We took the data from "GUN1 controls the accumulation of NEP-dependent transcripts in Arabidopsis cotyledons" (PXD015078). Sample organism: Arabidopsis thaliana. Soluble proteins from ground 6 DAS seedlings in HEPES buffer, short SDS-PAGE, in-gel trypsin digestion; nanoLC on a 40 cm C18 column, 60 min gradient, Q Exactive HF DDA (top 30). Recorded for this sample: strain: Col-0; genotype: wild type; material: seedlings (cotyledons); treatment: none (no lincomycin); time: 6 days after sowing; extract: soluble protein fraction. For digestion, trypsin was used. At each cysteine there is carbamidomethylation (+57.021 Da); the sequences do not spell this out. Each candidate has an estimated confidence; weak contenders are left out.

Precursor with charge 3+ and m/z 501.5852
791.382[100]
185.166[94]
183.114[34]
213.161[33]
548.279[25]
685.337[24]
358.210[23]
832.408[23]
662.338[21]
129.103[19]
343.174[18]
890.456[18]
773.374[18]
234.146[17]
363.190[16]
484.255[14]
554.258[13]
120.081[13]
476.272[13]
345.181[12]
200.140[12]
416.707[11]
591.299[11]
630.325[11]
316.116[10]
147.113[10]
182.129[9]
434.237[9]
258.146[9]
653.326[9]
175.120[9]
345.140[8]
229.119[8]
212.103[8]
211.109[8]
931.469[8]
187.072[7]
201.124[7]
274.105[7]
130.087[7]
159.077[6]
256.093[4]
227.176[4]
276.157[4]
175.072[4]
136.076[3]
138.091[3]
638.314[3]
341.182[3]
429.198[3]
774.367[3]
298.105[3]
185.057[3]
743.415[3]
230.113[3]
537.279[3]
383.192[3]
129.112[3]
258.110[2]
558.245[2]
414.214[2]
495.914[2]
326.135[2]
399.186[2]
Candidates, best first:
1. QVDSAAVFHNASTR (99%)
Molecular formula: C63H99N21O22; Theoretical neutral mass: 1501.7274 Da; Error: +4.3 ppm; Intensity explained: 28%; Bonds covered: 8 of 13; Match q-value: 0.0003; Stretches of unproven order: Q1-V2, D3-S4, A11-T13
Labelled peaks:
| m/z | ion |
|---|---|
| 548.28 | y5 |
| 685.34 | y6 |
| 832.41 | y7 |
| 343.17 | y6^2+ |
| 554.26 | b6-18 |
| 120.08 | immonium F |
| 200.14 | a2 |
| 416.71 | y7^2+ |
| 434.24 | y4 |
| 653.33 | b7-18 |
| 175.12 | y1 |
| 345.14 | internal DSAA |
| 212.10 | internal SAA-18 |
| 211.11 | b2-17 |
| 931.47 | y8 |
| 274.11 | internal DSA |
| 256.09 | internal DSA-18 |
| 638.31 | y12^2+ |
| 230.11 | internal SAA |
| 537.28 | y10^2+ |
| 495.91 | precursor-17^3+ |
| 326.14 | b3-17 |